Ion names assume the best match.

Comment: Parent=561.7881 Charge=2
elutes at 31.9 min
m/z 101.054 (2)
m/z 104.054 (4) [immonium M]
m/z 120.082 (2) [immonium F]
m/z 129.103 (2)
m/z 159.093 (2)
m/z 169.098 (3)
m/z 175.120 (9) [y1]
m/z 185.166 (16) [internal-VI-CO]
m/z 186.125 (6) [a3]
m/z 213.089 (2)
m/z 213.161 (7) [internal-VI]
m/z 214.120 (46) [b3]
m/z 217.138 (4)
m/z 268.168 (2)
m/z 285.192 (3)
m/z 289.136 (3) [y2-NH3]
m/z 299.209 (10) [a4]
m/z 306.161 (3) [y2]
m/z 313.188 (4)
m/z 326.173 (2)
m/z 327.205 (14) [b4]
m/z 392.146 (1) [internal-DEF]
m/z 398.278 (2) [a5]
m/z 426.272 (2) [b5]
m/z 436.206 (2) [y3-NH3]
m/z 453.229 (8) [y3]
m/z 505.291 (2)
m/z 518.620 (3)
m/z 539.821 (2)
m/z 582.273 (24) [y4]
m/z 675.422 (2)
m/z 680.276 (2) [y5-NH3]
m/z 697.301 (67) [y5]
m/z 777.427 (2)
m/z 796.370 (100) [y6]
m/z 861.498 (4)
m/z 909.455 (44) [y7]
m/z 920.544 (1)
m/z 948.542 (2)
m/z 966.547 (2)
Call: GGVIVDEFMR (99%)
Mods: none
Theoretical neutral mass: 1121.5539 Da
Mass error: +6.9 ppm
Matched intensity: 89%
Bond coverage: 7 of 9
Order not shown by the fragments: G1-V3

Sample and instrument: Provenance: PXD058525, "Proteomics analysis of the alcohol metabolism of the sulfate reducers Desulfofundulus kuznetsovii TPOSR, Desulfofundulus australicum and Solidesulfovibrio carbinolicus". Experimental condition: material: cells; genotype: wild type; treatment: electron donor: methanol; dose: 20 mM; medium: sulfate basal medium with cobalt and vitamin B12; time: mid-exponential phase. Protein digestion was performed with trypsin. The instrument was Orbitrap Exploris 480, and the fragmentation method was HCD.